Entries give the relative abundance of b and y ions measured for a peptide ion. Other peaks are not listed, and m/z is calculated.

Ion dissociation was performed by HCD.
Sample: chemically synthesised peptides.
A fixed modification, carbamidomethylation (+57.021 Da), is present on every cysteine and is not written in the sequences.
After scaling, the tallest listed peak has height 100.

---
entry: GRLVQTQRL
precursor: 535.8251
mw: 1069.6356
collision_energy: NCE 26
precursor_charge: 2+
Mz: [132.102,214.130,327.214,426.282,470.278,517.309,554.341,645.368,655.389,744.436,783.447,857.520]
y: [25,33,8,17,100,17,25,42,17,42,25,58]
annotation: ["y1","b2","b3","b4","b8(2+)","y4","b5","y5","b6","y6","b7","y7"]

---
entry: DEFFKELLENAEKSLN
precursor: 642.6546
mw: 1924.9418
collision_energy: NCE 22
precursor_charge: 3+
Mz: [133.061,245.077,246.145,331.179,333.177,388.201,392.145,452.722,455.221,461.272,509.264,511.763,539.214,576.285,590.314,630.328,633.306,661.352,667.309,668.825,694.375,733.346,767.909,775.394,796.351,840.909,841.443,897.451,904.437,909.435,1017.521,1022.519,1151.562]
y: [95,100,6,5,4,44,32,29,11,20,14,25,10,36,73,2,31,44,2,40,18,2,42,78,10,17,95,52,24,41,2,31,16]
annotation: ["y1","b2","y2","y6(2+)","y3","y7(2+)","b3","y8(2+)","b7(2+)","y4","y9(2+)","b8(2+)","b4","b9(2+)","y5","y11(2+)","b10(2+)","y6","b5","b11(2+)","y12(2+)","b12(2+)","y13(2+)","y7","b6","b14(2+)","y14(2+)","b15(2+)","y8","b7","y9","b8","b9"]

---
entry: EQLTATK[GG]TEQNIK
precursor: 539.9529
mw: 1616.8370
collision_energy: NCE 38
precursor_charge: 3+
Mz: [147.113,258.108,260.197,371.193,374.240,487.767,502.298,538.291,543.277,573.809,624.333,631.341,732.389,974.527,1075.574,1146.611,1247.659]
y: [35,29,14,5,22,14,23,14,4,5,3,38,100,19,14,7,3]
annotation: ["y1","b2","y2","b3","y3","y7(2+)","y4","y8(2+)","b5","y9(2+)","y10(2+)","y5","y6","y7","y8","y9","y10"]

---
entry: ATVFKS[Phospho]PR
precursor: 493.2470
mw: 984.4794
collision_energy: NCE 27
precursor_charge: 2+
Mz: [173.092,175.119,272.172,357.665,407.205,419.229,439.170,457.728,547.324,567.265,714.333,813.402]
y: [16,6,100,7,28,6,8,16,4,18,57,17]
annotation: ["b2","y1","y2","b6(2+)","y6(2+)","b4","y3","y7(2+)","b5","y4","y5","y6"]

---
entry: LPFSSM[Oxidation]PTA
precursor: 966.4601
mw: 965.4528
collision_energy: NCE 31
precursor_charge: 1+
Mz: [211.144,288.155,358.213,435.191,445.245,532.277,679.312,853.376,877.412]
y: [21,100,21,31,29,20,59,20,5]
annotation: ["b2","y3","b3","y4","b4","b5","b6","y8","b8"]